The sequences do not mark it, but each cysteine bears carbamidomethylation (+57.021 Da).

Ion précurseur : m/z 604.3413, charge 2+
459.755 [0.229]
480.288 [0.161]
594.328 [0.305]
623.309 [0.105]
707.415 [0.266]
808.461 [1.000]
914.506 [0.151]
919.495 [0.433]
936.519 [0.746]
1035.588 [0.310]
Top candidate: TAVQTINSFVK 99%
Elemental formula: C54H90N14O17
Calculated monoisotopic mass: 1206.6608 Da
Matched intensity: 93%
Protein: NAD(P)H-quinone oxidoreductase subunit 1, chloroplastic (ndhA, Q37165)
Position in protein: 6-16
Species: Arabidopsis thaliana
Cleavage: one end was not made by the enzyme
Peak assignments: 459.755 [y8-H2O++], 480.288 [y4], 594.328 [y5], 707.415 [y6], 808.461 [y7], 919.495 [y8-NH3], 936.519 [y8], 1035.588 [y9]

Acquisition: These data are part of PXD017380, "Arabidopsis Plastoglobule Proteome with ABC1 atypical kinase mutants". Sample source (organism): Arabidopsis thaliana. Enzymatic digestion was performed using trypsin. Data were collected on Q Exactive.